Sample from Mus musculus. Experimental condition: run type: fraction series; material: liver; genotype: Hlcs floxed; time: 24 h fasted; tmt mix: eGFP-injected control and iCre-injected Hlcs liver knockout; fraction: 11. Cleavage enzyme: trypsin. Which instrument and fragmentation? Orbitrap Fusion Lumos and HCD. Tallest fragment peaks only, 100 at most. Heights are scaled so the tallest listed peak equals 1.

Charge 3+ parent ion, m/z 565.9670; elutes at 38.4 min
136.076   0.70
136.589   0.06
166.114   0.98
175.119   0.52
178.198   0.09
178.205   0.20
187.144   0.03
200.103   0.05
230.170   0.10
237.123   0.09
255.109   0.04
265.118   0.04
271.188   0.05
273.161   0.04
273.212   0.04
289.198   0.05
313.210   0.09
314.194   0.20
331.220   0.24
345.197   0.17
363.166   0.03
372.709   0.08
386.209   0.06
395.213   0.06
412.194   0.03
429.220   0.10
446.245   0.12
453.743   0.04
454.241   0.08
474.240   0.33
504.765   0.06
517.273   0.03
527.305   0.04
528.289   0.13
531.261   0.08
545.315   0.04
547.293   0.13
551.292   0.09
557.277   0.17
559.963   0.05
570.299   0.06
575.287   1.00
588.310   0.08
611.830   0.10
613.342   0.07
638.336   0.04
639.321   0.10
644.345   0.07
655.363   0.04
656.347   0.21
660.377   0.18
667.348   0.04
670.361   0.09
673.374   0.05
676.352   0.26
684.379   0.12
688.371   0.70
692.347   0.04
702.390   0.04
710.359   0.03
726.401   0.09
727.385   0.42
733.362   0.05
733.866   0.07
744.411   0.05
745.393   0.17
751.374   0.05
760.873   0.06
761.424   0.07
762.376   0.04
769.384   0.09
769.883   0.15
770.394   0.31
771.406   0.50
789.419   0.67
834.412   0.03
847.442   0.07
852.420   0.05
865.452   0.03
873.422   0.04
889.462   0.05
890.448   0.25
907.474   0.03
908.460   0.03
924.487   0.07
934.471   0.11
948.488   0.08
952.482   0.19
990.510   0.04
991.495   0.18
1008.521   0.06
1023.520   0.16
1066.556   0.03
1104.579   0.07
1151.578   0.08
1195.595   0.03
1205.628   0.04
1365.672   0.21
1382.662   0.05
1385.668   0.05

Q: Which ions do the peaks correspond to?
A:
immonium Y 136.076
y2 2+ 166.114
y1 175.119
int. AQ 200.103
tag ion 230.170
int. TY-CO 237.123
int. TY 265.118
y4 2+ 273.161
y2-H2O 313.210
y2-NH3 314.194
y2 331.220
b1 345.197
int. YAQ 363.166
y6 2+ 372.709
y3-NH3 429.220
y3 446.245
y7 2+ 454.241
b2 474.240
y8 2+ 504.765
y4-H2O 527.305
y4-NH3 528.289
y4 545.315
a3 547.293
b3-H2O 557.277
parent-H2O 3+ 559.963
b3 575.287
y10 2+ 611.830
y5-H2O 655.363
y5-NH3 656.347
a4 660.377
y11-H2O 2+ 667.348
b4-H2O 670.361
y5 673.374
y11 2+ 676.352
b4 688.371
y6-H2O 726.401
y6-NH3 727.385
y6 744.411
a5 761.424
b5-H2O 771.406
b5 789.419
y7-H2O 889.462
y7-NH3 890.448
y7 907.474
a6 924.487
b6-H2O 934.471
b6 952.482
y8-H2O 990.510
y8-NH3 991.495
y8 1008.521
b7 1023.520
y9-NH3 1104.579
b8 1151.578
y10-NH3 1205.628
b10 1365.672

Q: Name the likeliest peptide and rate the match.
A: [+229.1629]-DETLTYAQVDRR
Certainty: high, 99%

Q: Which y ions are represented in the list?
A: y1, y2, y3, y4, y5, y6, y7, y8, y10 and y11.

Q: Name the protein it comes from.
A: Long-chain fatty acid transport protein 2 (Slc27a2, O35488), residues 76 to 87.